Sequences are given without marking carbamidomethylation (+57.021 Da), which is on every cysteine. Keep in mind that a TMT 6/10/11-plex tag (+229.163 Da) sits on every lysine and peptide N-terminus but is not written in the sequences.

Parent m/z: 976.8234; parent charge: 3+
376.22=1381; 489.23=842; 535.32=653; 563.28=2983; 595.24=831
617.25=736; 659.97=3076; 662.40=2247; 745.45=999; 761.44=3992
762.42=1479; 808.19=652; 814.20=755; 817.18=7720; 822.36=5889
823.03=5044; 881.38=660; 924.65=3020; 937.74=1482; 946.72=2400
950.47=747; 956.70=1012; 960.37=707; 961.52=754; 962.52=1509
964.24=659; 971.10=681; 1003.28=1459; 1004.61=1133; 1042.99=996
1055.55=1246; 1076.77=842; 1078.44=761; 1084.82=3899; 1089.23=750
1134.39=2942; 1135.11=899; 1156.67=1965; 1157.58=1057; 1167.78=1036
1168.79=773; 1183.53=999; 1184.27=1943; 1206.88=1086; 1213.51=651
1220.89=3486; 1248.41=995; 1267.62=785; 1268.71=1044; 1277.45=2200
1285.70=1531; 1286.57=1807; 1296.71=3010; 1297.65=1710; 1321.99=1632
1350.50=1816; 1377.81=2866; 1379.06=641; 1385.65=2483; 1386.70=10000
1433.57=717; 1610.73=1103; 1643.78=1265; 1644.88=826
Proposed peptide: GFEVVYMTEPIDEYCVQQLK, carrying a sodium ion in place of a proton (+21.982 Da) at an undetermined site
How sure: probable, 90%
Matched peaks: 376.22 = y1 +K; 489.23 = y2 +L; 745.45 = y4 +QQ; 1004.61 = y6 +CV; 1167.78 = y7 +Y; 1296.71 = y8 +E; 1433.57 = y9 +D[Cation:Na]; 1643.78 = y11 +PI; 822.36 = y11²⁺; 937.74 = y13²⁺ +TE; 1003.28 = y14²⁺ +M; 1084.82 = y15²⁺ +Y; 1134.39 = y16²⁺ +V; 1183.53 = y17²⁺ +V; 1248.41 = y18²⁺ +E; 1321.99 = y19²⁺ +F; 563.28 = b3 +GFE; 662.40 = b4 +V; 761.44 = b5 +V; 924.65 = b6 +Y; 1055.55 = b7 +M; 1285.70 = b9 +TE; 817.18 = b12²⁺ +PID[Cation:Na]; 881.38 = b13²⁺ +E; 1042.99 = b15²⁺ +YC; 1220.89 = b18²⁺ +VQQ; 1277.45 = b19²⁺ +L; 1267.62 = b9-H2O; 535.32 = a3; 1156.67 = b8 or b17²⁺; 971.10 = p-H2O³⁺; 762.42 = b5+i; 1168.79 = y7+i; 1297.65 = y8+i; 1644.88 = y11+i

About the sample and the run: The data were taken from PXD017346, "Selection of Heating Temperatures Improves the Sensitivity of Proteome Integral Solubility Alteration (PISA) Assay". The origin of the sample is Homo sapiens. Digestion: trypsin. These are CID spectra acquired on Orbitrap Fusion. Low-resolution MS/MS; allow 0.5 m/z on fragment masses.